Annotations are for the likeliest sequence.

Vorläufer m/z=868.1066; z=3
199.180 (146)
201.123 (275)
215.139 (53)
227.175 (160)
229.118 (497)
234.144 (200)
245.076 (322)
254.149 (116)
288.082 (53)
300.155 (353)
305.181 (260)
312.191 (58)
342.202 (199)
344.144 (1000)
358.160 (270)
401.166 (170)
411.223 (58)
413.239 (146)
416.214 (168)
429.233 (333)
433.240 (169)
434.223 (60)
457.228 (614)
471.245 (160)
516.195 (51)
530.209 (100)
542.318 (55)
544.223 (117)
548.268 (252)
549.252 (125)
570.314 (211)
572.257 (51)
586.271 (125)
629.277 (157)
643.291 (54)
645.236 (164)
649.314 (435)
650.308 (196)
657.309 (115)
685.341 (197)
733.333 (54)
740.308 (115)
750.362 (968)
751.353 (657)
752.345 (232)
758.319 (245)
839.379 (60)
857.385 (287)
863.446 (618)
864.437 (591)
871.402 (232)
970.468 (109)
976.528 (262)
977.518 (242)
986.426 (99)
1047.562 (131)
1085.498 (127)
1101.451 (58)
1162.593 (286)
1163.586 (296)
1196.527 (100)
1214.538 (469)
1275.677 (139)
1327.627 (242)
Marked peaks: 344.144 b3 | 750.362 y7 | 863.446 y8 | 457.228 b4 | 229.118 b2 | 1214.538 b11 | 649.314 y6 | 300.155 IDA internal | 429.233 a4 | 245.076 DE internal | 1163.586 y11 M+1 | 857.385 b8 | 1162.593 y11 | 201.123 a2 | 358.160 IDE internal | 976.528 y9 | 305.181 y3 | 548.268 y5 | 1327.627 b12 | 570.314 b5 | 234.144 y2 | 342.202 DIL internal | 685.341 b6 | 401.166 LDGD internal | 433.240 y4 | 416.214 y4-17 | 227.175 IL internal | 471.245 IDEI internal | 199.180 IL-28 internal | 413.239 IIDA internal | 1275.677 y12 | 1047.562 y10 | 1085.498 b10 | 970.468 b9 | 1196.527 b11-18 | 839.379 b8-18 | 542.318 a5 | 733.333 y7-17 | 288.082 DGD internal | 215.139 IT internal
Sequence: IDDILDGDIDEIIDALITTDQASK
Chance of being right: 0.99
Other contenders: none in contention
Mods: none
Elemental formula: C111H184N26O45
Calculated monoisotopic mass: 2601.2909 Da
Precursor mass error: +2.7 ppm
Explained intensity: 73%
Protein match: Peptide chain release factor 1 (prfA, A3DIL4)
Species: Acetivibrio thermocellus
Order not fixed by the main ion series: I1-D2, G7-D8, S23-K24

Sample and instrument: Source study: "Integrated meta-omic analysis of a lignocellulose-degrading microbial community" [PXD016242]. Recorded for this sample: organism: SEM1b microbial consortium (Ruminiclostridium thermocellum, Coprothermobacter proteolyticus, Methanothermobacter thermautotrophicus and others); material: cells from culture; medium: spruce cellulose medium; time: 18 h. Digest: trypsin. MS2 spectra: HCD, acquired on Q Exactive.